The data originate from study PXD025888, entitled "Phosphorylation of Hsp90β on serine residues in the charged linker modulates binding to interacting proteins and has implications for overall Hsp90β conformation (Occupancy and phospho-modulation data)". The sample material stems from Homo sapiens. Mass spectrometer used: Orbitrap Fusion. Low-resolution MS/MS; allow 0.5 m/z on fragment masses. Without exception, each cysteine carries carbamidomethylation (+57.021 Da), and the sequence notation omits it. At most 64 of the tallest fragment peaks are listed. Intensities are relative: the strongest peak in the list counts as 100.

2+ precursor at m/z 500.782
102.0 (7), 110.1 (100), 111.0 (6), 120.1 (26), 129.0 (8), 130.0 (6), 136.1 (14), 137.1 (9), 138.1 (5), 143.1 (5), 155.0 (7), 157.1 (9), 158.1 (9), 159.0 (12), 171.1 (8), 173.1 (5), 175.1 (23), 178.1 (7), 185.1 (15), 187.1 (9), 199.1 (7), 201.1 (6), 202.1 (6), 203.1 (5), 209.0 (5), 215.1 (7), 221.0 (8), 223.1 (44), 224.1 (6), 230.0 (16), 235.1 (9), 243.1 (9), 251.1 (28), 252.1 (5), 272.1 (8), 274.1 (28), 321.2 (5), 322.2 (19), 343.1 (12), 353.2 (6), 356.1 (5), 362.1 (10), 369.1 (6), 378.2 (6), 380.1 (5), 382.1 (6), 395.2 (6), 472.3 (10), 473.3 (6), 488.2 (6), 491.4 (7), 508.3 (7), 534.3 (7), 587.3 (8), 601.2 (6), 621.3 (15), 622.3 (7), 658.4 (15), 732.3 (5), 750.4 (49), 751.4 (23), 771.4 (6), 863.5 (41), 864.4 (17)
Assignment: HLEILGYR [90%]; DNLGLR(+10.01)HR(+10.01) [5%]
Another sequence also explains some of the peaks.
Calculated mass: 999.5502 Da | Bond coverage: 6 of 7 | Measured neutral mass: 999.549 Da
Peak assignments, taking the likeliest candidate:
102.0 7 n/a
110.1 100 n/a
111.0 6 n/a
120.1 26 n/a
129.0 8 n/a
130.0 6 n/a
136.1 14 imm Y
137.1 9 n/a
138.1 5 n/a
143.1 5 n/a
155.0 7 n/a
157.1 9 y1-H2O+
158.1 9 y1-NH3+
159.0 12 n/a
171.1 8 n/a
173.1 5 n/a
175.1 23 y1+
178.1 7 n/a
185.1 15 n/a
187.1 9 n/a
199.1 7 n/a
201.1 6 n/a
202.1 6 n/a
203.1 5 n/a
209.0 5 n/a
215.1 7 n/a
221.0 8 n/a
223.1 44 a2+
224.1 6 n/a
230.0 16 n/a
235.1 9 n/a
243.1 9 n/a
251.1 28 b2+
252.1 5 n/a
272.1 8 n/a
274.1 28 n/a
321.2 5 n/a
322.2 19 n/a
343.1 12 n/a
353.2 6 n/a
356.1 5 n/a
362.1 10 b3-H2O+
369.1 6 n/a
378.2 6 y3-NH3+
380.1 5 b3+
382.1 6 n/a
395.2 6 y3+
472.3 10 n/a
473.3 6 n/a
488.2 6 n/a
491.4 7 n/a
508.3 7 y4+
534.3 7 n/a
587.3 8 n/a
601.2 6 n/a
621.3 15 y5+
622.3 7 y5+ isotope
658.4 15 n/a
732.3 5 y6-H2O+
750.4 49 y6+
751.4 23 y6+ isotope
771.4 6 n/a
863.5 41 y7+
864.4 17 y7+ isotope